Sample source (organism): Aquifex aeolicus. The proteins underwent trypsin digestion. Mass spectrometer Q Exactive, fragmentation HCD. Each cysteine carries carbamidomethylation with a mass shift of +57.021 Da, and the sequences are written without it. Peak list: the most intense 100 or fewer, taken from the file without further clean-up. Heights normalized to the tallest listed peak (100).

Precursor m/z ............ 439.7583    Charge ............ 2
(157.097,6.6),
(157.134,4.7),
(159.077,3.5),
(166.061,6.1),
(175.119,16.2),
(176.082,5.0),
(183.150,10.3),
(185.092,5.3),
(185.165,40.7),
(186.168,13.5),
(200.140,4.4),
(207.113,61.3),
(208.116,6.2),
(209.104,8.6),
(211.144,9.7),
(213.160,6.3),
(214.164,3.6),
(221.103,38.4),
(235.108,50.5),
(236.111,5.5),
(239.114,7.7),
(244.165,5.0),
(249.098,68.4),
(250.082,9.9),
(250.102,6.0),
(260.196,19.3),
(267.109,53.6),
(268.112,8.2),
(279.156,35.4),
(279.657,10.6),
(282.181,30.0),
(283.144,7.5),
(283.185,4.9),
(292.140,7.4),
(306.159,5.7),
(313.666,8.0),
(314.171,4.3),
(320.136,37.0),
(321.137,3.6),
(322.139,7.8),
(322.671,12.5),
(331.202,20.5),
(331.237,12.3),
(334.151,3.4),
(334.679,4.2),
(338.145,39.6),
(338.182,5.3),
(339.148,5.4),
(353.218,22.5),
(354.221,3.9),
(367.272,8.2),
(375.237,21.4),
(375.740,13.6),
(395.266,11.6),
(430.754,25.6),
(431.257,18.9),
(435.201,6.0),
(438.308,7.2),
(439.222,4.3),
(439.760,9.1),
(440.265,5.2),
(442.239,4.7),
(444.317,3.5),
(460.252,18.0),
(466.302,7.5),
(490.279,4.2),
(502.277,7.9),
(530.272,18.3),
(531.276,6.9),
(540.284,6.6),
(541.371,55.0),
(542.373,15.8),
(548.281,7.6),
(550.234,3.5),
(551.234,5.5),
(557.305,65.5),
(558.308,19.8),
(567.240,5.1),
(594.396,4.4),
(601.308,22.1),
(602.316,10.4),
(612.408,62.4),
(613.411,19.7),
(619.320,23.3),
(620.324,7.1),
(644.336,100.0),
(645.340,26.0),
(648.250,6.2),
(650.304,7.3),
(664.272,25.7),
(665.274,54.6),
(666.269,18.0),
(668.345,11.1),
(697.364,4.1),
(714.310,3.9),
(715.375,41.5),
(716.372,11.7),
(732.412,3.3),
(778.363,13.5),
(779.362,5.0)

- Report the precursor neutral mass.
  877.502 Da, obtained as 2 × (m/z − 1.00728).

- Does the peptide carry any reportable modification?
  No, none.

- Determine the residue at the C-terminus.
  The residue is lysine (K).

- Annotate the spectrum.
  249.10 b2-H2O, 612.41 y6, 541.37 y5, 267.11 b2, 338.15 b3, 320.14 b3-H2O, 282.18 int(API), 430.75 prec-H2O++, 619.32 b6, 353.22 int(APIA), 601.31 b6-H2O, 375.24 y7++, 613.41 y6 13C, 260.20 y2, 431.26 prec-H2O++ 13C, 530.27 b5-H2O, 542.37 y5 13C, 375.74 y7++ 13C, 331.24 y3, 395.27 int(PIAI), 602.32 b6-H2O 13C, 439.76 prec++, 268.11 b2 13C, 239.11 a2, 548.28 b5, 620.32 b6 13C, 531.28 b5-H2O 13C, 435.20 b4, 250.10 b2-H2O 13C, 306.16 int(HAP), 339.15 b3 13C, 440.27 prec++ 13C, 283.19 int(API) 13C, 354.22 int(APIA) 13C, 321.14 b3-H2O 13C, 444.32 y4, 732.41 b7

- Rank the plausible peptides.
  {"EHAPIAIK": "99%"}
Probably mixed in: YASPEGVR (2+), giving 175.12 y1, 235.11 b2, 322.14 b3, 460.25 y4, 557.31 y5, 644.34 y6, 715.38 y7